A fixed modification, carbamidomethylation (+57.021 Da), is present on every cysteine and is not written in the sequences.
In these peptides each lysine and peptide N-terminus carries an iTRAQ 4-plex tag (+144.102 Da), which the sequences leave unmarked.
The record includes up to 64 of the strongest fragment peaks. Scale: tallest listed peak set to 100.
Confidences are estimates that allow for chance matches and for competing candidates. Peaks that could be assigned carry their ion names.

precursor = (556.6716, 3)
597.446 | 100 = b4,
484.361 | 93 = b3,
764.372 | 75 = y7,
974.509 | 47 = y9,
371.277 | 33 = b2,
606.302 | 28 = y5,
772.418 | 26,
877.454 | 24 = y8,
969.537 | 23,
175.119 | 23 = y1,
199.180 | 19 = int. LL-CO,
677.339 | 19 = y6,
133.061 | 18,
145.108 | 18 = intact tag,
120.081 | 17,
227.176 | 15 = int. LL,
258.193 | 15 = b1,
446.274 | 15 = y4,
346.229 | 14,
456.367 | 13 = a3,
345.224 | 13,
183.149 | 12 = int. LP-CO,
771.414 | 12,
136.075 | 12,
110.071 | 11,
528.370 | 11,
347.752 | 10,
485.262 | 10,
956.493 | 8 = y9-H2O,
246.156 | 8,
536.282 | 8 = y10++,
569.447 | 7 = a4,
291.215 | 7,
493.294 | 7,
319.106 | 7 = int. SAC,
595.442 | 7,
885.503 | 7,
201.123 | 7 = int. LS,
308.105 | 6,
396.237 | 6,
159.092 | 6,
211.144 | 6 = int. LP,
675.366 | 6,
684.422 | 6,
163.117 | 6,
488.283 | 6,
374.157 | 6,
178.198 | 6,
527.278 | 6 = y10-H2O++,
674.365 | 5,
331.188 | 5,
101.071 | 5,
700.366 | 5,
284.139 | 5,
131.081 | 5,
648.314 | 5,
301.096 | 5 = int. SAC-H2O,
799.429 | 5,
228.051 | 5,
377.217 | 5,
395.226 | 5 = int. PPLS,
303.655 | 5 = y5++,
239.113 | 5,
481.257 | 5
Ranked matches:
#1 LLLLPPLSACSALR, probability 99%
Modifications: only the fixed ones | Elemental formula: C73[13C]3H134N19[15N]O19S | Calculated monoisotopic mass: 1666.9926 Da | Matched intensity: 65% | Bonds covered: 11 of 13 | Observed mass: 1666.993 Da | Residues the ladder does not order: S11-L13

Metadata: Organism of origin: Mus musculus. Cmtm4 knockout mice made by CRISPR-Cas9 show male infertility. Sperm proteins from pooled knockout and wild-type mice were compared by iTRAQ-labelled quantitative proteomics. Conditions of this sample: material: sperm; itraq mix: Cmtm4 knockout and wild type. The protease here was trypsin. Spectra were acquired on Q Exactive.